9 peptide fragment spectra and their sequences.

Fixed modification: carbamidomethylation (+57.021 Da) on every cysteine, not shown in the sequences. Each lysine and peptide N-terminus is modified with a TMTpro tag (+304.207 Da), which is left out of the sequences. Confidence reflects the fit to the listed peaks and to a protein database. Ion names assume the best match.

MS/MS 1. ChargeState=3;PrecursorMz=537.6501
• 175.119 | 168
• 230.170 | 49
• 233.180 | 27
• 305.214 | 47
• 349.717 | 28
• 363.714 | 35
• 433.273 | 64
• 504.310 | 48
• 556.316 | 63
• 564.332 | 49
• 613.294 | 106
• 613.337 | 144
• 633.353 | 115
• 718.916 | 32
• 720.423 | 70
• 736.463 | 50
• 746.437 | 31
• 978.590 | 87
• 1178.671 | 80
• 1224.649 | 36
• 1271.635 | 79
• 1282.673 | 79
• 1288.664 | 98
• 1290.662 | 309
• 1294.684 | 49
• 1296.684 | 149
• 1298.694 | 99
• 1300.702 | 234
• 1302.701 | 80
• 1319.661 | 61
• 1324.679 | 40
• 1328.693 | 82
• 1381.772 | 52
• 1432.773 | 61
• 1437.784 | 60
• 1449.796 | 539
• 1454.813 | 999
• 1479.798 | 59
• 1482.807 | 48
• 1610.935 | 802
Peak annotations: y1 = 175.119; y3 = 736.463; y5 = 978.590; y7 = 1178.671; b1 = 433.273; b2 = 504.310; b3 = 633.353; b4 = 746.437; b7 2+ = 718.916; parent = 1610.935; intact tag = 305.214
Putative peptide: QAELEKER
Match confidence: 90%
Cleavages seen: 6 of 7

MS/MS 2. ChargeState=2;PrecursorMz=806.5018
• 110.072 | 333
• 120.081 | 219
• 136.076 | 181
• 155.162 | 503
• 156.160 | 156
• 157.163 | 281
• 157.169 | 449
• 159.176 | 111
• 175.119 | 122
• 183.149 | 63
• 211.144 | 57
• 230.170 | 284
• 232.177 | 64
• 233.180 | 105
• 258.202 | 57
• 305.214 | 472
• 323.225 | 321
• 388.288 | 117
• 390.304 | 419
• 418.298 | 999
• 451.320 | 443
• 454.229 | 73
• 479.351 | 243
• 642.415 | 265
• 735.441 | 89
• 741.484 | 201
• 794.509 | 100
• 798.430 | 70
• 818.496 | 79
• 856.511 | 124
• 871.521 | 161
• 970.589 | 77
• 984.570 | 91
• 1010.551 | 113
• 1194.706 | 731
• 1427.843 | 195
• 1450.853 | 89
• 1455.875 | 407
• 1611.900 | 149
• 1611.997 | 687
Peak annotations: y1 = 451.320; y4 = 794.509; y8 = 1194.706; b1 = 418.298; b5 = 818.496; a1 = 390.304; parent = 1611.997; immonium F = 120.081; intact tag = 305.214
Putative peptide: LAELSPFVK
Match confidence: 90%
Cleavages seen: 3 of 8

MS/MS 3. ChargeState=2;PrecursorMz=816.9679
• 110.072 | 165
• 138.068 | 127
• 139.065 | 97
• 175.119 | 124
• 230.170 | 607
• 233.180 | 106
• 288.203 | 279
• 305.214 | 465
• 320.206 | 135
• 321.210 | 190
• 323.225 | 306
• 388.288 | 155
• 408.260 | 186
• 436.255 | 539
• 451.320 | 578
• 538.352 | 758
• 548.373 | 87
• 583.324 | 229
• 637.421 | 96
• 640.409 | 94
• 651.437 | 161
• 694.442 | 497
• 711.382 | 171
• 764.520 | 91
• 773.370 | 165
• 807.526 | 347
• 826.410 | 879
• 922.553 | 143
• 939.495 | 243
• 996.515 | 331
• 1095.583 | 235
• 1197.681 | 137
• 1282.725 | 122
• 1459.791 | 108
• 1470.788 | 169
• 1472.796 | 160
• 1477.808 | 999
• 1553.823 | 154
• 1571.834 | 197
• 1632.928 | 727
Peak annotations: y1 = 451.320; y2 = 538.352; y3 = 637.421; y4 = 694.442; y5 = 807.526; y6 = 922.553; y8 = 1197.681; b1 = 436.255; b2 = 583.324; b3 = 711.382; b4 = 826.410; b5 = 939.495; b6 = 996.515; b7 = 1095.583; a1 = 408.260; parent = 1632.928; intact tag = 305.214
Putative peptide: MFQDIGVSK
Match confidence: 99%
Cleavages seen: 8 of 8

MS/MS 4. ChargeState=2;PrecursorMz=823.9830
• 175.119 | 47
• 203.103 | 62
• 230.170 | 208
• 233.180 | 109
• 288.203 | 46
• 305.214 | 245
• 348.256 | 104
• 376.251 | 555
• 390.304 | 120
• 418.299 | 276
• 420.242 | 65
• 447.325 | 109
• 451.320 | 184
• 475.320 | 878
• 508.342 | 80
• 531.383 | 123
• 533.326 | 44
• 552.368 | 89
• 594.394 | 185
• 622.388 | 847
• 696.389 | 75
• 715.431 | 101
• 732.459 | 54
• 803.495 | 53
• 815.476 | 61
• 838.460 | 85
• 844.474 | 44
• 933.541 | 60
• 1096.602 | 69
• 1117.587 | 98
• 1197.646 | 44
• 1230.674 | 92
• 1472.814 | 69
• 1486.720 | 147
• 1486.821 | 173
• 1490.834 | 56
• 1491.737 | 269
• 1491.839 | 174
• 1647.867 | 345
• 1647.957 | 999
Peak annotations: y1 = 451.320; y2 = 552.368; y3 = 715.431; y4 = 844.474; b1 = 418.299; b2 = 531.383; b4 = 732.459; b5 = 803.495; a1 = 390.304; parent-NH3 2+ = 815.476; intact tag = 305.214
Putative peptide: IISNAEYTK
Match confidence: 90%
Cleavages seen: 7 of 8

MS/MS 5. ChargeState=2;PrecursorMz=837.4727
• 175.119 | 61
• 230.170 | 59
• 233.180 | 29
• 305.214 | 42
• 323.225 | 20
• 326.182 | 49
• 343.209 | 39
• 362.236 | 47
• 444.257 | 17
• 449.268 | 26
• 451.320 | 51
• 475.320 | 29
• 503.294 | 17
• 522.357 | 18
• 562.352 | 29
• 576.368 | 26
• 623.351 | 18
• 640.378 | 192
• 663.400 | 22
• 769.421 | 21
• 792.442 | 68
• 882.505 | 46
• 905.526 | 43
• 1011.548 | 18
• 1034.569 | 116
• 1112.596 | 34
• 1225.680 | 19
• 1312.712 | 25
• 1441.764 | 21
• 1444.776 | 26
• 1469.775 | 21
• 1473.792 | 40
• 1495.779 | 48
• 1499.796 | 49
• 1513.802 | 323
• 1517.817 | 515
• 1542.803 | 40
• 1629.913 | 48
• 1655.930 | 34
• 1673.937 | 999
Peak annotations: y1 = 175.119; y3 = 343.209; y4 = 444.257; y6 = 640.378; y7 = 769.421; y8 = 882.505; y9 = 1011.548; y10 = 1112.596; y11 = 1225.680; y12 = 1312.712; b1 = 362.236; b2 = 449.268; b3 = 562.352; b4 = 663.400; b5 = 792.442; b6 = 905.526; b7 = 1034.569; y3-NH3 = 326.182; y6-NH3 = 623.351; parent = 1673.937; intact tag = 305.214
Putative peptide: GSLTELEPVTPAR
Match confidence: 99%
Cleavages seen: 10 of 12

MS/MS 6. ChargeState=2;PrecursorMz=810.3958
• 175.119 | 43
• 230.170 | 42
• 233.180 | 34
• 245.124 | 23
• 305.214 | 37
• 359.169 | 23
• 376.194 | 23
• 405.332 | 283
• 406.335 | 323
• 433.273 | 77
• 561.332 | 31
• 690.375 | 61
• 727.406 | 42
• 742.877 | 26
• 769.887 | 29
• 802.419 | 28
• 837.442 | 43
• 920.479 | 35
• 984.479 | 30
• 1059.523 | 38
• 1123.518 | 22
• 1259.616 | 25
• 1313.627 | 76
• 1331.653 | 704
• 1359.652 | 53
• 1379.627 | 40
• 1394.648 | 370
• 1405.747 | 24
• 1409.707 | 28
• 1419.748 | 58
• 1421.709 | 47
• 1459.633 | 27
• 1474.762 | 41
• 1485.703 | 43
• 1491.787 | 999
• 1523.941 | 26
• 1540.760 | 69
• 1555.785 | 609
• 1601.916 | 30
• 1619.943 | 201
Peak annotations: y1 = 175.119; y3 = 376.194; b1 = 433.273; b2 = 561.332; b3 = 690.375; b4 = 837.442; b5 = 984.479; y2-NH3 = 245.124; y3-NH3 = 359.169; y9-CH4SO = 1123.518; b5-CH4SO = 920.479; intact tag = 305.214
Putative peptide: QQEFM(ox)LM(ox)NSR
Match confidence: 90%
Cleavages seen: 7 of 9

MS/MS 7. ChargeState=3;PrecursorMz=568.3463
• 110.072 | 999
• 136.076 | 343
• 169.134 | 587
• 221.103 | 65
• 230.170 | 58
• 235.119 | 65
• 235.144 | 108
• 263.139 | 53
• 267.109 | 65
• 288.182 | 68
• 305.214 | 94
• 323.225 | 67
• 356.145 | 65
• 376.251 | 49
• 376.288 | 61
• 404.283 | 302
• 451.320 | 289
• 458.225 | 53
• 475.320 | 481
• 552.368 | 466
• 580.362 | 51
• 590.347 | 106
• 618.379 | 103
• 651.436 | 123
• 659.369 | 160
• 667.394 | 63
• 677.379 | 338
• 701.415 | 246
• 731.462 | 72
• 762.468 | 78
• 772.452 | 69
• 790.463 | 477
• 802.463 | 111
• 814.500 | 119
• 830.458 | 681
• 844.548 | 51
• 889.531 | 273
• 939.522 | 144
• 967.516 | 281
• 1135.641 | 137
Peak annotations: y1 = 451.320; y2 = 552.368; y3 = 651.436; y4 = 814.500; b1 = 376.251; b2 = 475.320; b3 = 590.347; b4 = 677.379; b5 = 790.463; b6 = 889.531; b4-H2O = 659.369; b5-H2O = 772.452; a5 = 762.468; internal VY-CO = 235.144; internal VY = 263.139; immonium Y = 136.076; intact tag = 305.214
Putative peptide: AVDSLVYVTK
Match confidence: 99%
Cleavages seen: 9 of 9

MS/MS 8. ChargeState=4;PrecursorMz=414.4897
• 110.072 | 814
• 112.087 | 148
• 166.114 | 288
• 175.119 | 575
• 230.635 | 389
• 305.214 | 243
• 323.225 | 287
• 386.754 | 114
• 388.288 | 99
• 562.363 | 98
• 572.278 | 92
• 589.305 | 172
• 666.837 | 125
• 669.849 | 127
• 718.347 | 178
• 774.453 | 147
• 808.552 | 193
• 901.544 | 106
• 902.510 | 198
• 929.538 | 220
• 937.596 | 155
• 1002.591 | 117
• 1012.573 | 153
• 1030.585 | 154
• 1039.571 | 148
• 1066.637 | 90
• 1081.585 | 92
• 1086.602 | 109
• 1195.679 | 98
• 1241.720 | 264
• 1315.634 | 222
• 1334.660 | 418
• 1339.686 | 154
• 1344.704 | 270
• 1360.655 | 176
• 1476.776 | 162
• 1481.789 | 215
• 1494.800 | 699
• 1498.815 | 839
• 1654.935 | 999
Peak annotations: y1 = 175.119; y2 2+ = 166.114; y3 2+ = 230.635; y4 = 589.305; y5 = 718.347; b2 = 808.552; b3 = 937.596; b4 = 1066.637; b5 = 1195.679; y4-NH3 = 572.278; parent = 1654.935; immonium R-NH3 = 112.087; intact tag = 305.214
Putative peptide: AKEEEERR
Match confidence: 90%
Other candidates: KAEEERER, 10%
Cleavages seen: 6 of 7

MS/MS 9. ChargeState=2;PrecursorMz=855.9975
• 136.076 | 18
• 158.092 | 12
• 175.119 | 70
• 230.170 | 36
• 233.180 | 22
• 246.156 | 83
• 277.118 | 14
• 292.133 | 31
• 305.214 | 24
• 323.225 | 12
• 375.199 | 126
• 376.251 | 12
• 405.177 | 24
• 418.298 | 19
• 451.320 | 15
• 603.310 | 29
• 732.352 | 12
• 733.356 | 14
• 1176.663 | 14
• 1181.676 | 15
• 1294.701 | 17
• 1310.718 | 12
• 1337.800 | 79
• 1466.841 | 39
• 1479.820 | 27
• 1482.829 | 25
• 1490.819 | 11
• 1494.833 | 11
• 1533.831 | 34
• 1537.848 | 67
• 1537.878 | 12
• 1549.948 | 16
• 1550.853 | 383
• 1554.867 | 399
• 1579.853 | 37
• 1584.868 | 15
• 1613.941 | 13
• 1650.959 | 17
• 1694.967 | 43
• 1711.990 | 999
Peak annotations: y1 = 175.119; y2 = 246.156; y3 = 375.199; y5 = 603.310; y6 = 732.352; b1 = 418.298; y1-NH3 = 158.092; intact tag = 305.214
Putative peptide: LKEELDEAR
Match confidence: 90%
Cleavages seen: 6 of 8

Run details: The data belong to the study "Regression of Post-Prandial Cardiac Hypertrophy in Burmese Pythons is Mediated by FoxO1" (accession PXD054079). Material from Python bivittatus was analysed. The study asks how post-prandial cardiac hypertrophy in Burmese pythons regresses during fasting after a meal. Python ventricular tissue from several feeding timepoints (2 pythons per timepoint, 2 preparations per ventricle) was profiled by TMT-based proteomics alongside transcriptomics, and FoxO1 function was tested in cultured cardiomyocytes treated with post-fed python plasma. Digestion of the proteins employed trypsin. Mass spectrometer used: Q Exactive HF-X. Multiply charged fragments may be listed at their singly charged m/z, since the data were charge-deconvoluted.